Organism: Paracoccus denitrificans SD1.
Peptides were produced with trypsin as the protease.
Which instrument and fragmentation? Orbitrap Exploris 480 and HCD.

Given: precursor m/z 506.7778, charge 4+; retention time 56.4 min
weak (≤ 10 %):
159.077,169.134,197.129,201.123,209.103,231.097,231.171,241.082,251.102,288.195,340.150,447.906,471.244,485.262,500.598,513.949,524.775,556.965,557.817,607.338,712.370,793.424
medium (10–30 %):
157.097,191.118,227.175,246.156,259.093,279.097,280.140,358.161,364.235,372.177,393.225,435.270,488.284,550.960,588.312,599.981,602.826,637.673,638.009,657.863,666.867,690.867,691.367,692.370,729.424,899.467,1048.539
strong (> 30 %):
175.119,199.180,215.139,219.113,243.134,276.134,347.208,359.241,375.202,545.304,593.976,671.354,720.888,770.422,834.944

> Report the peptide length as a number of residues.
Residues: 18.

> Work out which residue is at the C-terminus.
Arginine [R].

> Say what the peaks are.
- y(1) +R, 175.119
- y(2) +A, 246.156
- y(3) +L, 359.241
- y(4) +E, 488.284
- y(5) +G, 545.304
- y(6) +F, 692.370
- y(7) +T, 793.424
- y(10) +PGT, 1048.539
- y(10)²⁺, 524.775
- y(11)²⁺ +R, 602.826
- y(12)²⁺ +H, 671.354
- y(12)³⁺, 447.906
- y(13)²⁺ +V, 720.888
- y(14)²⁺ +V, 770.422
- y(14)³⁺, 513.949
- y(15)²⁺ +E, 834.944
- y(15)³⁺, 556.965
- y(16)²⁺ +E, 899.467
- y(16)³⁺, 599.981
- y(17)³⁺ +L, 637.673
- b(2) +IL, 227.175
- b(4) +EE, 485.262
- b(12)²⁺, 666.867
- y(13)-NH3²⁺, 712.370
- b(11)-H2O²⁺, 607.338
- b(12)-H2O²⁺, 657.863
- a(2), 199.180
- GT internal, 159.077
- LE-CO internal, 215.139
- EE-CO internal, 231.097
- EE-H2O internal, 241.082
- LE internal, 243.134
- EE internal, 259.093
- EEV-H2O internal, 340.150
- EEV internal, 358.161
- LEE internal, 372.177
- LEEV internal, 471.244
- y(17)³⁺+i, 638.009

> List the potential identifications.
1. ILEEVVHRPGTTFGELAR (high, 99%)

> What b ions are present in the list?
b2, b4 and b12.

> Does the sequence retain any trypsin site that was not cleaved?
The peptide contains none.